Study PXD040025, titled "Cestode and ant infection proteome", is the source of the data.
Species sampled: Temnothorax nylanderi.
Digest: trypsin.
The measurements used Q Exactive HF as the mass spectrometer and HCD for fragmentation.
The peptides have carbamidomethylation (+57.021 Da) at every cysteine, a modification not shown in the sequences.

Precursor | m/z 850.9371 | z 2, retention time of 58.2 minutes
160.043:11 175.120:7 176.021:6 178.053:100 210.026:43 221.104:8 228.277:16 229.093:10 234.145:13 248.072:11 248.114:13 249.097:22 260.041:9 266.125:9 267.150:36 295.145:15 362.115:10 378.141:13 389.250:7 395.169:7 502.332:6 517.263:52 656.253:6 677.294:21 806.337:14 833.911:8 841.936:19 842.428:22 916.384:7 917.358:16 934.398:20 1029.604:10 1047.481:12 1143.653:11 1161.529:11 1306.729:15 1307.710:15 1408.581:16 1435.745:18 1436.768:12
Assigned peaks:
175.120 → y1+ +R
389.250 → y3+ +TL
502.332 → y4+ +L
1029.604 → y9+
1143.653 → y10+ +N
1306.729 → y11+ +Y
1435.745 → y12+ +E
266.125 → b2+ +QH
395.169 → b3+ +E
248.114 → b2-H2O+
249.097 → b2-NH3+
378.141 → b3-NH3+
841.936 → precursor-H2O++
842.428 → precursor-NH3++
Candidates:
- QHEYNGQTQILTLR, very strong
PTMs: none; Calculated monoisotopic mass: 1699.8642 Da; Error: -2.7 ppm
Likely interfering peptide: FFSCNIQECPGESK, charge 2, m/z 851.87; its peaks: y2+ 234.145, b2+ 295.145, y5+ 517.263, b5+ 656.253, y6+ 677.294, y7+ 806.337, y8+ 934.398, y9+ 1047.481, y12+ 1408.581